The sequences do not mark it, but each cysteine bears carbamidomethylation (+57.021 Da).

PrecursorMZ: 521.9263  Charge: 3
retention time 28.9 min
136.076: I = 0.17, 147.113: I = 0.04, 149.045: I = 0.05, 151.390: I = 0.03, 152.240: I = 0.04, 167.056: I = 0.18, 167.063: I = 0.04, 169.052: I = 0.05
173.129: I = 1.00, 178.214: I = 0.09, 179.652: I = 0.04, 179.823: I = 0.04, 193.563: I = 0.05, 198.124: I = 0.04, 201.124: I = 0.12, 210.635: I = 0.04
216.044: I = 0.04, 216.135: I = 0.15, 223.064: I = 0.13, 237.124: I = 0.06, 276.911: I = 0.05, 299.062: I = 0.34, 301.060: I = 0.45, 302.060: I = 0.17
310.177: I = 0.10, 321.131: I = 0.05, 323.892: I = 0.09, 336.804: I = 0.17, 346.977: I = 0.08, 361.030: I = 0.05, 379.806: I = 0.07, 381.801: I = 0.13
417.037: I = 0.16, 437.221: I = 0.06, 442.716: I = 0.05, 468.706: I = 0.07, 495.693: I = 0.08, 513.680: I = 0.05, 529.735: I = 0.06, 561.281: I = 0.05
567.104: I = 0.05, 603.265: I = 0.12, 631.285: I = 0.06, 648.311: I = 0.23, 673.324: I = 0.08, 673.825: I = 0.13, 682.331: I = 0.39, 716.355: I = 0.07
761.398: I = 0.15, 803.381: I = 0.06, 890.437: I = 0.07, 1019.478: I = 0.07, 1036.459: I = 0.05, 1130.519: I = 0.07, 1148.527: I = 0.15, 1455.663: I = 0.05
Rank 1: SISKEEELSNHYK
Confidence: very strong
Close rivals: none
Mods: none; Molecular formula: C67H106N18O25; Calculated monoisotopic mass: 1562.7577 Da; Backbone bonds with an ion: 9 of 12; Organism: Plasmodium berghei; Order not fixed by the main ion series: S1-I2, S3-K4, N10-H11
Peaks accounted for: 147.113 (y1), 310.177 (y2), 561.281 (y4), 648.311 (y5), 761.398 (y6), 890.437 (y7), 1019.478 (y8), 1148.527 (y9), 682.331 (y11++), 201.124 (b2), 803.381 (b7), 631.285 (y5-NH3), 1130.519 (y9-H2O), 673.324 (y11-H2O++), 173.129 (a2), 198.124 (internal-SK-H2O), 216.135 (internal-SK), 136.076 (imm Y), 673.825 (y11-H2O++ iso1)

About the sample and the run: Sample organism: Plasmodium berghei ANKA. Recorded for this sample: strain: ANKA. The proteins were cleaved with trypsin. The spectra were recorded on Orbitrap Fusion Lumos.